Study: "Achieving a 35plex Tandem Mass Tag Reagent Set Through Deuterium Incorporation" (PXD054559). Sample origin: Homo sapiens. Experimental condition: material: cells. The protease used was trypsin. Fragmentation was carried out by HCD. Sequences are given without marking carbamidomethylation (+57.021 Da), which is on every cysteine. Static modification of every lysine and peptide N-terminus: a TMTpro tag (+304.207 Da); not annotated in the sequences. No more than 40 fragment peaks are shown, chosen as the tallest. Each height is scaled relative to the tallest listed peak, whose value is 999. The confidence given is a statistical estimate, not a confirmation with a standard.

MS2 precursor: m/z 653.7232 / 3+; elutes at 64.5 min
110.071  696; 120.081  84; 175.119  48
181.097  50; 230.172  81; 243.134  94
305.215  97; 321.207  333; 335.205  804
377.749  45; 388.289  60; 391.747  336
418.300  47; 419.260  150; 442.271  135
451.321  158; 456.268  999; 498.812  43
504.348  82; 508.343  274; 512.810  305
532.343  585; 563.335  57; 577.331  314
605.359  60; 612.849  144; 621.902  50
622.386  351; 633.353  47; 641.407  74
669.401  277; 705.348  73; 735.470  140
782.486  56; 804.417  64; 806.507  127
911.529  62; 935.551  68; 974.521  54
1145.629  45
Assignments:
  451.321 y1+
  508.343 y2+
  622.386 y3+
  735.470 y4+
  806.507 y5+
  935.551 y6+
  419.260 b1+
  532.343 b2+
  669.401 b3+
  335.205 b3++
  782.486 b4+
  391.747 b4++
  911.529 b5+
  456.268 b5++
  512.810 b6++
  577.331 b7++
  612.849 b8++
  605.359 y3-NH3+
  504.348 a2+
  641.407 a3+
  243.134 int. LE
  110.071 imm. H
  305.215 cleaved tag
Peptide call: NLHLELEALNGK
Confidence: 0.99
Chemical formula: C75[13C]14H149N19[15N]4O25
Theoretical neutral mass: 1958.1446 Da
Explained intensity: 83%
Protein match: Intersectin-2 (ITSN2, Q9NZM3)
Protein positions: 490-501
Species: Homo sapiens
Measured neutral mass: 1958.148 Da